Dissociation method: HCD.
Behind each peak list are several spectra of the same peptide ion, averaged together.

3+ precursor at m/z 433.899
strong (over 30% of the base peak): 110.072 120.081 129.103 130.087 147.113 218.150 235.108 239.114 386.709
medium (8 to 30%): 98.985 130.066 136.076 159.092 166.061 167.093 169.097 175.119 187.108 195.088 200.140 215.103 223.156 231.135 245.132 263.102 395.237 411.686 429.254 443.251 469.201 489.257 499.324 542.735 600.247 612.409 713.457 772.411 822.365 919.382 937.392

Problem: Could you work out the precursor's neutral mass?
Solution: Taking the proton mass 1.00728 off the m/z and then multiplying by 3 gives 1298.675 Da.

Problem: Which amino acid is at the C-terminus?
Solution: Residue: lysine (K).

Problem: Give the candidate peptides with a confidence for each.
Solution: THLHTLS[Phospho]LVAK (prob. 98%)

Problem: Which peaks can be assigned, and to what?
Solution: y1 147.113, y2 218.150, b2 239.114, b4 489.257, b4(2+) 245.132, y1-H2O 129.103, y1-NH3 130.087, y2-H2O 200.140, y5-H3PO4 499.324, y6-H3PO4 612.409, y7-H3PO4 713.457, b7-H3PO4 772.411, b7-H3PO4(2+) 386.709, b8-H3PO4(2+) 443.251, imm(H) 110.072